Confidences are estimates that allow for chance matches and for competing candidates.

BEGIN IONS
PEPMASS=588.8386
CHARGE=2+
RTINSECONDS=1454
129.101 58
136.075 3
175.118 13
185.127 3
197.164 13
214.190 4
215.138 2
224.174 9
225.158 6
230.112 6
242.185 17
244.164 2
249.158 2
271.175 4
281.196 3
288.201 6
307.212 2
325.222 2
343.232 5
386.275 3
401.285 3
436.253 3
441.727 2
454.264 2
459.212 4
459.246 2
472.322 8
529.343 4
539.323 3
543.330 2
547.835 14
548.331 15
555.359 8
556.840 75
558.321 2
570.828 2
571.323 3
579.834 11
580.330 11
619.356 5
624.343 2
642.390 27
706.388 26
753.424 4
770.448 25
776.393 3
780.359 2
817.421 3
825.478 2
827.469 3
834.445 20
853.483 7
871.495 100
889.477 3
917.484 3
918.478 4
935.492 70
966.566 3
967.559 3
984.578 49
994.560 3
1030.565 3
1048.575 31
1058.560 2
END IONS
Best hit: KLTQSM[Oxidation]AIIR (almost certain)
Intensity explained: 75%
Bond coverage: 9 of 9
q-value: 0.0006
From protein: Glutathione S-transferase class-mu 26 kDa isozyme (P08515)
Position in protein: 64-73
Taxon: Schistosoma japonicum
Measured neutral mass: 1175.663 Da
Termini: one end was not made by the enzyme
Order not shown by the fragments: none
Matched peaks: y1 at 175.118 | a2 at 214.190 | b2-H2O at 224.174 | b2-NH3 at 225.158 | b2 at 242.185 | y2-NH3 at 271.175 | y2 at 288.201 | b3-H2O at 325.222 | b3 at 343.232 | y3 at 401.285 | b4-NH3 at 454.264 | y8-H2O++ at 459.246 | y4 at 472.322 | y5-CH4SO at 555.359 | precursor-CH4SO++ at 556.840 | b5 at 558.321 | precursor-H2O++ at 579.834 | precursor-NH3++ at 580.330 | y5 at 619.356 | y6-CH4SO at 642.390 | y6 at 706.388 | y7-CH4SO at 770.448 | b7 at 776.393 | y7-NH3 at 817.421 | b8-CH4SO at 825.478 | y7 at 834.445 | y8-CH4SO at 871.495 | b8 at 889.477 | y8-H2O at 917.484 | y8 at 935.492 | y9-CH4SO at 984.578 | y9-H2O at 1030.565 | y9 at 1048.575

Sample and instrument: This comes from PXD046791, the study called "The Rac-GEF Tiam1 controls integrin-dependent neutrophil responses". organism=Mus musculus. Sample conditions: material: neutrophils; treatment: fMLP; bait GST-Rac1-G15A; extract: GST-Rac1-G15A pull-down, high-pH reversed-phase fractions. Digestion of the proteins employed trypsin. MS/MS on Orbitrap Fusion Lumos, fragmentation by HCD.